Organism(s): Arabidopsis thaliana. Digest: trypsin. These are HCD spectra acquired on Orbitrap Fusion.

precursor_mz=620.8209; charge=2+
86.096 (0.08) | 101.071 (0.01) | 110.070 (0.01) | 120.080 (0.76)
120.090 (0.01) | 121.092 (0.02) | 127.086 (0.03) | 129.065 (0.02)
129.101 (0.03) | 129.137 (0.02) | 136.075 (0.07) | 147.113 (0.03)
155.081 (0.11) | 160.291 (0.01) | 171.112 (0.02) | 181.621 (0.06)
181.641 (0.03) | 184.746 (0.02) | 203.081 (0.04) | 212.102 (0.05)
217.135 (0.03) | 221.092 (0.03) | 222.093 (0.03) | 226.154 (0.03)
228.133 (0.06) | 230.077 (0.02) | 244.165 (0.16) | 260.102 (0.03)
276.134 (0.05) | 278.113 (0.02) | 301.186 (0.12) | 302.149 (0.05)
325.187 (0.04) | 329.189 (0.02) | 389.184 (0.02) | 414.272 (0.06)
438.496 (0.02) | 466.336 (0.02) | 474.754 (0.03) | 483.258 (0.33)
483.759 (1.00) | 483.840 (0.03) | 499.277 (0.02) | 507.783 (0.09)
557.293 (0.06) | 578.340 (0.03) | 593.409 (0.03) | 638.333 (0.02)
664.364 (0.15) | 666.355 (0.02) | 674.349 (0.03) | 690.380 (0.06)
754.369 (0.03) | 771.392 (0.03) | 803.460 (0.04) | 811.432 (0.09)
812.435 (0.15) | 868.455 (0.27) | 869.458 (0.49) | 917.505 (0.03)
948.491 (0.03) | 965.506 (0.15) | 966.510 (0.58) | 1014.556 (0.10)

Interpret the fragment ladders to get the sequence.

Neutral precursor mass: 1239.627 Da, from m/z 620.8209 at charge 2+.

The y series is read from the C-terminus and starts from water plus a proton (19.018):
y1 147.113: +128.095 = K
y2 244.165: +97.052 = P
y3 301.186: +57.021 = G
y4 414.272: +113.086 = L/I
y6 664.364: +250.092 = a gap, perhaps C + F, or S + Y
y7 811.432: +147.068 = F
y8 868.455: +57.023 = G
y9 965.506: +97.051 = P
Taking the last y ion from MH+ leaves 275.13 = a gap, perhaps F + Q, or K + M(+15.99)

b fragments, read from the N-terminus, starting with one proton (1.007):
b ion 129.065: +128.058 = a gap, perhaps Q, or A + G
b ion 276.134: +147.069 = F

Together the steps give [128.058 Da]FPGF[250.092 Da]LGPK, with each open stretch written as its mass. L stands for leucine or isoleucine, which have the same mass.

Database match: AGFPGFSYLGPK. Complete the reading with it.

AG accounts for the 128.058 gap (calc. 128.059).
SY accounts for the 250.092 gap (calc. 250.095).
Calculated mass 1239.629 Da; observed 1239.627 Da.

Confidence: firm
Peak labels: {"y1 +K": 147.113, "y2 +P": 244.165, "y3 +G": 301.186, "y4 +L": 414.272, "y6 +SY": 664.364, "y7 +F": 811.432, "y8 +G": 868.455, "y9 +P": 965.506, "y9 2+": 483.258, "b2 +AG": 129.065, "b3 +F": 276.134, "y1-H2O": 129.101, "y2-H2O": 226.154, "y9-NH3": 948.491, "a2": 101.071, "internal-GFP": 302.149, "internal-PGFS": 389.184, "L/I immonium": 86.096, "F immonium": 120.080, "Y immonium": 136.075}